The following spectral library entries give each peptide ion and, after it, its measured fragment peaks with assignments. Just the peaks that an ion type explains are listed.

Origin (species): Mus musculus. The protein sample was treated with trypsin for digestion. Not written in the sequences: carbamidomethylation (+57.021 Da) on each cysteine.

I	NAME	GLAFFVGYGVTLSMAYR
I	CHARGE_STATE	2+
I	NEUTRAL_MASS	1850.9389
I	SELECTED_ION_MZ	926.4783
   ProductMz           RA   assignment
     104.053            7        imm M
     120.081           82        imm F
     136.076           32        imm Y
     143.118           15           a2
     157.132            7 internal-LA-CO
     171.113           30           b2
     175.119           30           y1
     185.128            8  internal-LA
     197.128           11 internal-TL-H2O
     215.137            8  internal-TL
     242.149           48           b3
     267.147           12 internal-FF-CO
     295.143            7  internal-FF
     321.159            6       y2-NH3
     361.223            8           a4
     366.182            8 internal-AFF
     389.216           11           b4
     627.293            9           y5
     635.362            6           b6
     740.363            7           y6
     841.420           23           y7
     940.483           14           y8
     997.512           46           y9
    1142.564           10      y10-H2O
    1160.572           23          y10
    1217.600          100          y11
    1316.674           42          y12
    1463.730           15          y13
//
Probability: 99%